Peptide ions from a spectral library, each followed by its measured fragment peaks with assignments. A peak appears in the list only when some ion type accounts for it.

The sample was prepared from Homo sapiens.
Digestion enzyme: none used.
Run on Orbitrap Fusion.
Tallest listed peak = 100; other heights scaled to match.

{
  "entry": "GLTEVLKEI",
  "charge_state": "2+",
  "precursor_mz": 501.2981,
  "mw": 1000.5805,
  "productMz": [84.044, 84.081, 86.096, 102.055, 132.102, 143.118, 171.113, 185.165, 201.123, 203.103, 213.087, 213.160, 229.118, 231.097, 242.186, 243.134, 254.150, 261.145, 272.161, 330.166, 371.229, 383.193, 389.240, 401.203, 407.241, 426.744, 435.748, 470.297, 482.260, 595.346, 601.394, 613.358, 712.425, 730.435, 741.454, 831.482, 870.492, 1001.586],
  "ab": [8, 16, 86, 5, 30, 59, 19, 5, 4, 11, 4, 5, 4, 28, 13, 24, 4, 9, 10, 11, 10, 10, 28, 4, 7, 4, 8, 8, 9, 8, 15, 16, 7, 18, 8, 73, 75, 100],
  "label": ["imm E-H2O", "imm K-NH3", "imm L/I", "imm E", "y1", "a2", "b2", "int. VL-CO", "int. EV-CO", "int. TE-CO", "int. TE-H2O", "int. VL", "int. EV", "int. TE", "int. LK", "y2-H2O", "b3-H2O", "y2", "b3", "int. TEV", "b7++", "b4-H2O", "y3", "b4", "y7-H2O++", "b8-H2O++", "b8++", "int. EVLK", "b5-H2O", "b6-H2O", "y5", "b6", "y6-H2O", "y6", "b7", "y7", "b8", "prec"]
}
Match confidence: confident

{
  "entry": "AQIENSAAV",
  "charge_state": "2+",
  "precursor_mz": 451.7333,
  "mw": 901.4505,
  "productMz": [84.044, 86.096, 87.055, 101.071, 118.086, 183.076, 189.123, 200.103, 230.114, 243.134, 244.093, 260.160, 313.188, 357.178, 442.231, 556.272, 625.294, 643.303, 696.327, 697.318, 714.344, 767.369, 768.352, 785.378],
  "ab": [9, 29, 5, 6, 92, 12, 51, 42, 6, 8, 7, 5, 14, 11, 12, 12, 11, 21, 10, 22, 100, 10, 35, 75],
  "label": ["imm E-H2O", "imm L/I", "imm N", "imm Q", "y1", "b2-NH3", "y2", "b2", "int. SAA", "int. IE", "int. EN", "y3", "b3", "int. IEN", "b4", "b5", "b6-H2O", "b6", "b7-H2O", "b7-NH3", "b7", "b8-H2O", "b8-NH3", "b8"]
}
Match confidence: confident